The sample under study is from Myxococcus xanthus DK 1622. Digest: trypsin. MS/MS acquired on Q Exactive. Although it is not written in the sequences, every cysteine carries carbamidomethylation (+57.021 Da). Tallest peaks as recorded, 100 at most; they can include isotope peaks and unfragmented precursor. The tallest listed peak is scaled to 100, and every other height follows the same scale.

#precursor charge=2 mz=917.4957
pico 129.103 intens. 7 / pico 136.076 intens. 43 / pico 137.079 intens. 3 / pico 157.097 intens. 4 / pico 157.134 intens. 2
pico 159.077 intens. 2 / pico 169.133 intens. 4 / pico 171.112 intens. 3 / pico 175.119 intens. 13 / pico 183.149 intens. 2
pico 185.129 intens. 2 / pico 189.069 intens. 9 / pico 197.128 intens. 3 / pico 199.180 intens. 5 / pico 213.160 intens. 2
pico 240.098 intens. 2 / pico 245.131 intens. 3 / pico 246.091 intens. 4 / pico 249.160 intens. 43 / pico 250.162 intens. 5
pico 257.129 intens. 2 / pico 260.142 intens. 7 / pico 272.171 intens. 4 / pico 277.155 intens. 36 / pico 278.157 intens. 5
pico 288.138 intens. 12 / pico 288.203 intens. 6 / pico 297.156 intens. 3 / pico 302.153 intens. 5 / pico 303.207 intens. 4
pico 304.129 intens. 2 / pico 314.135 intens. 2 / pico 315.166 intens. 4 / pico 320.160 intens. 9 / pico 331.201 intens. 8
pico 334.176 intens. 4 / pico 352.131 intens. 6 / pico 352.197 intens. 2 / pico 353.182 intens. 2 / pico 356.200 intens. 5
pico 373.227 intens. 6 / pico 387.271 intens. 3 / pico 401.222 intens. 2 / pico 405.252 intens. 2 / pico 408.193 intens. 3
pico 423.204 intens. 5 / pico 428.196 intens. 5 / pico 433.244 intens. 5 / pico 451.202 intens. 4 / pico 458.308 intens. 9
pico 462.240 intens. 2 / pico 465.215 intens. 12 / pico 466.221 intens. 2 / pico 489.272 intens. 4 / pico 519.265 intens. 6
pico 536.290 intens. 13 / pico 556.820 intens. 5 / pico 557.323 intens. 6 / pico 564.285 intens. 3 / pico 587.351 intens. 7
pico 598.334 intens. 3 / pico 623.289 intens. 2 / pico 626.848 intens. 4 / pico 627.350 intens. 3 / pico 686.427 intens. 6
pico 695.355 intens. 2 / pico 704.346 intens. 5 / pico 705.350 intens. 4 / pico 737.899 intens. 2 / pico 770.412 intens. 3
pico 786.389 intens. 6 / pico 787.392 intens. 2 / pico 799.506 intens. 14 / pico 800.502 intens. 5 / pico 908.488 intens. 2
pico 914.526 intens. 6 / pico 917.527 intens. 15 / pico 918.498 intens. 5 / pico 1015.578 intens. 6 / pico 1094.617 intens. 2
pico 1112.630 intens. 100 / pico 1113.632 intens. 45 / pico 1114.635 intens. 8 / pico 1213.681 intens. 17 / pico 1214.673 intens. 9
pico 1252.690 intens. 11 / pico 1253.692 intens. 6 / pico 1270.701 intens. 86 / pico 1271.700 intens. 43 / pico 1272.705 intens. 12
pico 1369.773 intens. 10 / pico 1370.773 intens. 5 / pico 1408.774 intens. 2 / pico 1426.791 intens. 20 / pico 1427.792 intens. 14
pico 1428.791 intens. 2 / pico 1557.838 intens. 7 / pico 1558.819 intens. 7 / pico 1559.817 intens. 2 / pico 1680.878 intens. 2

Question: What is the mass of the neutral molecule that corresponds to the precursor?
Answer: With 1.00728 as the proton mass, (m/z − 1.00728) × 2 = 1832.977 Da.

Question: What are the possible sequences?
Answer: YLMGVGTPTDLVEAVLR
Confidence in the match: 0.99

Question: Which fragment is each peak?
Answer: 129.10 int GV-CO, 136.08 imm Y, 137.08 imm Y isotope, 157.10 int GV, 159.08 int GT, 171.11 int AV, 175.12 y(1), 189.07 int MG, 213.16 int LV, 245.13 int LM, 249.16 a(2), 250.16 a(2) isotope, 277.16 b(2), 278.16 b(2) isotope, 288.14 int MGV, 288.20 y(2), 302.15 int LMG, 314.14 int PTD, 315.17 int GVGT, 387.27 y(3), 401.22 int LMGV, 408.19 b(3), 458.31 y(4), 465.22 b(4), 466.22 b(4) isotope, 536.29 a(5), 556.82 y(10)++, 557.32 y(10)++ isotope, 564.29 b(5), 587.35 y(5), 598.33 y(11)-H2O++, 626.85 y(12)-H2O++, 627.35 y(12)-H2O++ isotope, 686.43 y(6), 704.35 b(7)-H2O, 705.35 b(7)-H2O isotope, 770.41 y(15)-H2O++, 799.51 y(7), 800.50 y(7) isotope, 908.49 parent-H2O++, 914.53 y(8), 1015.58 y(9), 1094.62 y(10)-H2O, 1112.63 y(10), 1113.63 y(10) isotope, 1114.64 y(10) 2nd isotope, 1213.68 y(11), 1214.67 y(11) isotope, 1252.69 y(12)-H2O, 1253.69 y(12)-H2O isotope, 1270.70 y(12), 1271.70 y(12) isotope, 1272.71 y(12) 2nd isotope, 1369.77 y(13), 1370.77 y(13) isotope, 1408.77 y(14)-H2O, 1426.79 y(14), 1427.79 y(14) isotope, 1428.79 y(14) 2nd isotope, 1557.84 y(15)

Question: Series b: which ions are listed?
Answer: b2, b3, b4 and b5.

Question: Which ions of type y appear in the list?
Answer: y1, y2, y3, y4, y5, y6, y7, y8, y9, y10, y11, y12, y13, y14 and y15.